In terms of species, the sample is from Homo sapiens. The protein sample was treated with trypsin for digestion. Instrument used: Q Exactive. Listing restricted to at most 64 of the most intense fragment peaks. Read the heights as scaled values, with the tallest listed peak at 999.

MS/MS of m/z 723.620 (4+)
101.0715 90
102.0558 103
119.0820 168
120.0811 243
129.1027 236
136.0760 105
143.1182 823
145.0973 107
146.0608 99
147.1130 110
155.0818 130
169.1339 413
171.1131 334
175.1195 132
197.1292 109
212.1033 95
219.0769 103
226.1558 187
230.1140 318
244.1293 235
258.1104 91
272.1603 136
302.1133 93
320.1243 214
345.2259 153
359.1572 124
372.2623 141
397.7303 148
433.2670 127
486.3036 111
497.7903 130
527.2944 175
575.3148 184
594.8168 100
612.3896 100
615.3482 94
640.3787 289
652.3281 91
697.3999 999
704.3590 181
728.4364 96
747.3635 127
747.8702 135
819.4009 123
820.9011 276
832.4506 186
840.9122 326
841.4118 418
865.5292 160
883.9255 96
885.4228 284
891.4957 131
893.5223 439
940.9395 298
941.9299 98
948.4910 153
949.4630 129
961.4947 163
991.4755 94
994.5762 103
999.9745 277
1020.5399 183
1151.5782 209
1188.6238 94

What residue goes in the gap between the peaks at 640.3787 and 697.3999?
For a gap of 57.0212, the match is glycine (G), with residue mass 57.0215.

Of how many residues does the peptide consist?
Length: 24 residues.

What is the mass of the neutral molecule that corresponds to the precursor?
2890.451 Da [(m/z − 1.00728) × 4].

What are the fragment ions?
y1	175.1195
y3	345.2259
y5	575.3148
y6	704.3590
y7	832.4506
y8	961.4947
y10	1188.6238
y10^2+	594.8168
y11^2+	652.3281
y12^2+	747.3635
y13^2+	820.9011
y14^2+	885.4228
y16^2+	999.9745
b4	527.2944
b5	640.3787
b6	697.3999
b7^2+	397.7303
b8	893.5223
b9	994.5762
b9^2+	497.7903
y15-17^2+	940.9395
a8	865.5292
LG-28 internal	143.1182
GP internal	155.0818
PV-28 internal	169.1339
LG internal	171.1131
PV internal	197.1292
TQ-18 internal	212.1033
TQ internal	230.1140
EQ internal	258.1104
TQE internal	359.1572
imm(Q)	101.0715
imm(E)	102.0558
imm(F)	120.0811
y12^2+ iso1	747.8702

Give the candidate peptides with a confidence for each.
LREQLGPVTQEFW(+3.99)DNLEKETEGLR, highly likely, 90%

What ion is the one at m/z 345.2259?
The ion observed at m/z 345.2259 is y3. It represents the last 3 residues (GLR), charge 1+.